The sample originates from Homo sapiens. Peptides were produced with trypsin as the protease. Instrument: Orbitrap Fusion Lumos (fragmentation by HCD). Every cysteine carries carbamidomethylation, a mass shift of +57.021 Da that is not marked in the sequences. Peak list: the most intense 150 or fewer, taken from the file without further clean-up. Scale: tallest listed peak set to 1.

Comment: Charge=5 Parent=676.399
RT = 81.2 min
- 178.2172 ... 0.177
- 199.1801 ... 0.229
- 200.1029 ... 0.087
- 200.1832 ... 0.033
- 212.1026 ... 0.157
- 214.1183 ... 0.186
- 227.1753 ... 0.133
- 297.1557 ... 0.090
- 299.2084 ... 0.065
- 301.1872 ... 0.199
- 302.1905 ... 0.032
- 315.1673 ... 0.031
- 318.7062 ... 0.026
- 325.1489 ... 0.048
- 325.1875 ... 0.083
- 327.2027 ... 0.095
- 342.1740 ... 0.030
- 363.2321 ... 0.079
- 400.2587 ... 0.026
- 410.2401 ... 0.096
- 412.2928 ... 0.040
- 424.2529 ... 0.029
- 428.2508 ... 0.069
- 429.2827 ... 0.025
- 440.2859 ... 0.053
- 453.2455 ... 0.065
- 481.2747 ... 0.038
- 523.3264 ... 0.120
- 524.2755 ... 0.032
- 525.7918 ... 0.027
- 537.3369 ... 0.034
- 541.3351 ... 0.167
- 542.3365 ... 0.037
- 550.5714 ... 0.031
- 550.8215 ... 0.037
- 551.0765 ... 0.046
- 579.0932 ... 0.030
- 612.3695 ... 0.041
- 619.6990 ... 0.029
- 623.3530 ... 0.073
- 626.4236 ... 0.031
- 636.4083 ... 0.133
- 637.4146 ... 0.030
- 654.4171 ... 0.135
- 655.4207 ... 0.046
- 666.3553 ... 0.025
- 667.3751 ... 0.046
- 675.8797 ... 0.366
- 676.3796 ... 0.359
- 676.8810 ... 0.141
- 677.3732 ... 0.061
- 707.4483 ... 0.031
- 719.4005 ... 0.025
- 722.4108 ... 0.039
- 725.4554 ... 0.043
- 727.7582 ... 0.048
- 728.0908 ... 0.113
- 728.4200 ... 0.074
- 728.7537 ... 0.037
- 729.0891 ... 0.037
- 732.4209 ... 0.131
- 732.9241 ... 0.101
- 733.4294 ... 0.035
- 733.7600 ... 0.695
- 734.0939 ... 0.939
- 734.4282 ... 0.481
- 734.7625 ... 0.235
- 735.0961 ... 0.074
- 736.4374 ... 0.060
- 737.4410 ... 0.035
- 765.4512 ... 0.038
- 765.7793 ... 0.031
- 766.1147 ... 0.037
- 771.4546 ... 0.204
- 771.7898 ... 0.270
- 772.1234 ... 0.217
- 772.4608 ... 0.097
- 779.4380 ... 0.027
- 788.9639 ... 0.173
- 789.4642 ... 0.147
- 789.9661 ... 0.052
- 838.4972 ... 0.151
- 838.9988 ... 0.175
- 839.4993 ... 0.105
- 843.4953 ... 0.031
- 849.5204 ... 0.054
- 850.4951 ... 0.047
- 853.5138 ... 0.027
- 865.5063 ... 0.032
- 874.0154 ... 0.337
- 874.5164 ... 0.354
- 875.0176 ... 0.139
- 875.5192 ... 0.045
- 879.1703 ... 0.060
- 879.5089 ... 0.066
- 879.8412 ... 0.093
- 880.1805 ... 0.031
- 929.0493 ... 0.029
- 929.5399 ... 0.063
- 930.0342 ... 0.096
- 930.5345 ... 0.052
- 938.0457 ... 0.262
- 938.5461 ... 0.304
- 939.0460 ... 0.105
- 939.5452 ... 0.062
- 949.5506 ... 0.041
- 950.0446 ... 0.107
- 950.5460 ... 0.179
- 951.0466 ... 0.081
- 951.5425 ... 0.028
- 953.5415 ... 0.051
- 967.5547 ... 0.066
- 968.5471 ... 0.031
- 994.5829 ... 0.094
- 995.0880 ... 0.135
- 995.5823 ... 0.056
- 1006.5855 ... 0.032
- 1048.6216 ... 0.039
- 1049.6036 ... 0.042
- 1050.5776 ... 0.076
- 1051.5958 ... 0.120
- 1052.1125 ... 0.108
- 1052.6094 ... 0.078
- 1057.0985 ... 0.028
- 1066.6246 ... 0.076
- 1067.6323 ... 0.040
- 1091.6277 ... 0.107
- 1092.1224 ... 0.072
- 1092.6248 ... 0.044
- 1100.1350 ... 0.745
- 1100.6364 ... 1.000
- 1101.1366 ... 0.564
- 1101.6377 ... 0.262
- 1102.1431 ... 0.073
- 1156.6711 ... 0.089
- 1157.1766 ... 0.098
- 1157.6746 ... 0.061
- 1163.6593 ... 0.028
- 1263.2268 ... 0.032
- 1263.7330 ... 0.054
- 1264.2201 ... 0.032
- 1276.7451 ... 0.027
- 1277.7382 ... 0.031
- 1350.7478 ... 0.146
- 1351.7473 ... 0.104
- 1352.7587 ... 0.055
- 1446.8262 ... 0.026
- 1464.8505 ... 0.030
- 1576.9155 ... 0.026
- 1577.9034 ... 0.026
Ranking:
#1 LLGGVTIAQGGVLPNIQAVLLPKK[GG]TESHKPGK (0.55)
#2 LLGGVTIAQGGVLPNIQAVLLPK[GG]KTESHKPGK (0.40)
The site of the modification is ambiguous.
Protein's organism: Homo sapiens; Neutral mass: 3376.959 Da
Annotation for the first candidate: 1100.64 = y19 2+ isotope; 734.09 = y19 3+ isotope; 1100.14 = y19 2+; 733.76 = y19 3+; 1101.14 = y19 2+ 2nd isotope; 734.43 = y19 3+ 2nd isotope; 874.52 = y15 2+ isotope; 874.02 = y15 2+; 938.55 = y16 2+ isotope; 771.79 = y20 3+ isotope; 938.05 = y16 2+; 1101.64 = y19 2+ 3rd isotope; 734.76 = y19 3+ 3rd isotope; 199.18 = a2; 772.12 = y20 3+ 2nd isotope; 771.45 = y20 3+; 301.19 = y3; 214.12 = internal GGV; 839.00 = y14 2+ isotope; 788.96 = y13 2+; 541.34 = b6; 212.10 = internal PN; 838.50 = y14 2+; 789.46 = y13 2+ isotope; 1350.75 = y11; 875.02 = y15 2+ 2nd isotope; 654.42 = b7; 995.09 = y17 2+ isotope; 227.18 = b2; 636.41 = b7-H2O; 732.42 = y12 2+; 523.33 = b6-H2O; 1051.60 = y18 2+; 1091.63 = y19-NH3 2+; 839.50 = y14 2+ 2nd isotope; 939.05 = y16 2+ 2nd isotope; 1351.75 = y11 isotope; 732.92 = y12 2+ isotope; 1157.18 = y20 2+ isotope; 772.46 = y20 3+ 3rd isotope; 930.03 = y16-NH3 2+ isotope; 327.20 = internal LGGV; 994.58 = y17 2+; 1156.67 = y20 2+; 200.10 = internal AQ; 325.19 = internal LPN; 1066.62 = b12; 623.35 = internal PNIQAV; 1092.12 = y19-NH3 2+ isotope; 967.55 = b11; 453.25 = internal PNIQ; 929.54 = y16-NH3 2+; 939.55 = y16 2+ 3rd isotope; 1157.67 = y20 2+ 2nd isotope; 995.58 = y17 2+ 2nd isotope; 1352.76 = y11 2nd isotope; 1263.73 = y23 2+ isotope; 440.29 = b5; 789.97 = y13 2+ 2nd isotope; 930.53 = y16-NH3 2+ 2nd isotope; 655.42 = b7 isotope; 875.52 = y15 2+ 3rd isotope; 1092.62 = y19-NH3 2+ 2nd isotope; 725.46 = b8; 1049.60 = b12-NH3; 949.55 = b11-H2O; 412.29 = a5; 1067.63 = b12 isotope; 1048.62 = b12-H2O; 542.34 = b6 isotope; 733.43 = y12 2+ 2nd isotope; 200.18 = a2 isotope; 302.19 = y3 isotope; 1263.23 = y23 2+; 865.51 = y15-NH3 2+; 707.45 = b8-H2O; 315.17 = internal GGVT; 626.42 = a7; 637.41 = b7-H2O isotope; 424.25 = internal VLPN; 929.05 = y16-H2O 2+; 853.51 = b9; 1576.92 = y13; 429.28 = y4